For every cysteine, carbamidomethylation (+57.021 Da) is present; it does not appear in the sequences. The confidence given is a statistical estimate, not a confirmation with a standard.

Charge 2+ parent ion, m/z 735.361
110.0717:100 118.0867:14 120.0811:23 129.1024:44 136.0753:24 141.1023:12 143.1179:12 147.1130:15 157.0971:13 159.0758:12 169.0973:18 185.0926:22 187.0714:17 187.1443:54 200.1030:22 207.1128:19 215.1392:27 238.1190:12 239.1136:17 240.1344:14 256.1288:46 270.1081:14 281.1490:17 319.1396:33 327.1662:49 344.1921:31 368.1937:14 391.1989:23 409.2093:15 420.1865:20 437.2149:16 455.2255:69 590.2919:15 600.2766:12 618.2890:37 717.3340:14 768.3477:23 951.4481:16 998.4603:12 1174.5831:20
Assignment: TLEQHDNIVTHY
Confidence: 0.55
Competing matches: another sequence or form, 0.45
Observed mass: 1468.707 Da
Annotation:
319.1396 y2
420.1865 y3
998.4603 y8
215.1392 b2
951.4481 b8
187.1443 a2
110.0717 Imm-H
136.0753 Imm-Y

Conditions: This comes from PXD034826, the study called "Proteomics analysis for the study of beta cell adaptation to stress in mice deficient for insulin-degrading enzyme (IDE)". Sample from Mus musculus. Sample details: strain: NOD; material: pancreatic islets. Protein cleavage by trypsin. Recorded on timsTOF. Charge deconvolution was applied to those fragments whose charge was readable.